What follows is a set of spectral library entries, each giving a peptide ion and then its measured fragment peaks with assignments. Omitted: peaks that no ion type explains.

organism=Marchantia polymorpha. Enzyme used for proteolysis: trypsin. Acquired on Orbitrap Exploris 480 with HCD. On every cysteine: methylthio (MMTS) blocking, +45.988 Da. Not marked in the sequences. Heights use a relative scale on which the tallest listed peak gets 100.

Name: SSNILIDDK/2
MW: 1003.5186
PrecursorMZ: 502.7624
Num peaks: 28
129.102 25 y1-H2O
130.086 11 y1-NH3
147.076 52 a2
147.112 28 y1
157.061 7 b2-H2O
175.071 36 b2
261.119 5 a3
262.139 78 y2
271.103 10 b3-H2O
289.114 32 b3
315.165 6 int SNI
341.217 14 int NIL
342.201 5 int LID
344.144 8 int IDD
359.155 8 y3-H2O
374.202 10 a4
377.166 62 y3
385.171 11 b4-NH3
402.196 10 b4
457.226 6 int LIDD
472.239 5 y4-H2O
490.250 68 y4
603.333 100 y5
716.416 29 y6
813.430 7 y7-NH3
830.460 29 y7
900.462 6 y8-NH3
917.491 5 y8
Probability: 0.90